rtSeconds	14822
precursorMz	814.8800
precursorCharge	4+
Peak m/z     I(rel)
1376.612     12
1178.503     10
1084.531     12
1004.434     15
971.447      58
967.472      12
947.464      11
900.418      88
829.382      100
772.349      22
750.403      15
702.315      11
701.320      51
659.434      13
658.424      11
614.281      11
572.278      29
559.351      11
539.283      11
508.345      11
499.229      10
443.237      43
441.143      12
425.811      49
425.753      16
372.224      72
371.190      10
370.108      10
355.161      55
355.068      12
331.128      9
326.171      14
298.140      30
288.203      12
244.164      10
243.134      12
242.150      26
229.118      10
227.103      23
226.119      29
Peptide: DSLGDFIEHYAQLGPSSPEQLAAGAEEGGGPR isolated at M+1 [40%] or DSLGDFIEHYAQLGPSSPEQ[Deamidated]LAAGAEEGGGPR [40%] or DSLGDFIEHYAQ[Deamidated]LGPSSPEQLAAGAEEGGGPR [10%]
From protein: Transcriptional regulator protein Pur-beta (PURB, Q96QR8)
Position in protein: 85-116
Neutral mass: 3255.491 Da (M+1 peak)
Fragment matches, taking the likeliest candidate:
227.103 → PE internal
242.150 → QL internal
243.134 → IE internal
298.140 → b3-H2O
355.161 → b4-H2O
371.190 → EQL internal
443.237 → y5
539.283 → PEQLA internal
572.278 → y6
701.320 → y7
772.349 → y8
829.382 → y9
900.418 → y10
971.447 → y11
1084.531 → y12
1376.612 → b12

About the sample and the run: The origin of the sample is Homo sapiens. Recorded for this sample: material: eutopic endometrial stromal cells; method: SILAC spike-in standard, Q Exactive LC-MS/MS. Proteolytic enzyme: trypsin. Fragmentation mode: HCD.